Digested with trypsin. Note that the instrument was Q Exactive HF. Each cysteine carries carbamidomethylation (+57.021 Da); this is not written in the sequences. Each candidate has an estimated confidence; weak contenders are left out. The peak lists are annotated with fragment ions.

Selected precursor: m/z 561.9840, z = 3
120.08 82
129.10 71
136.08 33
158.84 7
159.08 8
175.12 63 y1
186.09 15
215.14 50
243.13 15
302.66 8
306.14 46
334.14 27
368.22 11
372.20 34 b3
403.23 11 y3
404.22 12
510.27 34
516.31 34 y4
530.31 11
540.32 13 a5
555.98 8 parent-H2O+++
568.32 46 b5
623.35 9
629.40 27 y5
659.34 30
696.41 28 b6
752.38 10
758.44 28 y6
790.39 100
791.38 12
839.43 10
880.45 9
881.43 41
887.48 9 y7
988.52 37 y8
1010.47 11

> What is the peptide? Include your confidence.
TRNPVKTEELLLDR
Match probability: 0.99

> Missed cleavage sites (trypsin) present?
After R2 and K6; 2 in total.

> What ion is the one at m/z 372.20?
The ion b3 gives the peak at m/z 372.20; it corresponds to the first 3 residues (TRN), charge 1+.

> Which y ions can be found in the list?
y1, y3, y4, y5, y6, y7 and y8.